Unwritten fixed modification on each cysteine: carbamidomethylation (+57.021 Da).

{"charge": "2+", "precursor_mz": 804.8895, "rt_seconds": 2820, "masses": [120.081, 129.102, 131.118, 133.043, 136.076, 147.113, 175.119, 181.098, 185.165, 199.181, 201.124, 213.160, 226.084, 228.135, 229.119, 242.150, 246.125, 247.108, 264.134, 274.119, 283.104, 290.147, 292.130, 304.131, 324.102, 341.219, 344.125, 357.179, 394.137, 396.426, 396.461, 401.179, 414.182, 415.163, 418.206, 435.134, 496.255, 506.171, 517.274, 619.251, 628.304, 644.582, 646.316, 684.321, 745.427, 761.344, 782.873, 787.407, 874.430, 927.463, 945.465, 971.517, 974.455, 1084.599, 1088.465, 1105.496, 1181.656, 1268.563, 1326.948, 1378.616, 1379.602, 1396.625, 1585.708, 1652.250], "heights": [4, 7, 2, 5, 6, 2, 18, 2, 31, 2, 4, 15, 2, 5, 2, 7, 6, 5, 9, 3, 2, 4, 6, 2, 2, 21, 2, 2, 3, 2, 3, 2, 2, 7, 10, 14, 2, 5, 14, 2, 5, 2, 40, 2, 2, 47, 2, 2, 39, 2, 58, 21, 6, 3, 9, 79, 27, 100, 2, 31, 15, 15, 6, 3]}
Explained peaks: 133.043 (imm C(cam)), 136.076 (imm Y), 175.119 (y1), 185.165 (a2), 201.124 (int(LD-CO)), 213.160 (b2), 228.135 (int(VQ)), 229.119 (int(LD)), 242.150 (int(IQ)), 264.134 (int(QY-CO)), 290.147 (y2), 292.130 (int(QY)), 324.102 (int(YC)), 341.219 (b3), 357.179 (int(EVQ)), 401.179 (y3-NH3), 418.206 (y3), 517.274 (y4), 628.304 (y5-H2O), 646.316 (y5), 761.344 (y6), 874.430 (y7), 927.463 (y8-H2O), 945.465 (y8), 1088.465 (y9-NH3), 1105.496 (y9), 1268.563 (y10), 1378.616 (y11-H2O), 1379.602 (y11-NH3), 1396.625 (y11)
Best match: VIQYCALDEVQDR
Assignment confidence: 99%
Modified residues: only the fixed ones
Elemental formula: C68H109N19O24S
Calculated monoisotopic mass: 1607.7614 Da
Error: +1.9 ppm
Backbone bonds with an ion: 11 of 12
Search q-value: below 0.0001
Protein match: ABC transporter ATP-binding protein (FUT82_00100, A0A0B7GTX4)
Protein positions: 122-134
Measured neutral mass: 1607.764 Da
Residues whose order the peaks leave open: V1-I2

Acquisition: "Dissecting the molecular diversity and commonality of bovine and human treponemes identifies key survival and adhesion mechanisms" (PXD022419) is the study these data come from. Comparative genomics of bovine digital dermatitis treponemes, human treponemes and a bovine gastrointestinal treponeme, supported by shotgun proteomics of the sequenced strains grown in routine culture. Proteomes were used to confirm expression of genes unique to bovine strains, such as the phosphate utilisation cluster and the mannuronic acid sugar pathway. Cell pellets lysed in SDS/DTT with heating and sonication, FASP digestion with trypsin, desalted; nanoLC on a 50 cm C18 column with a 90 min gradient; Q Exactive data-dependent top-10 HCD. Protein cleavage by trypsin. Source instrument: Q Exactive.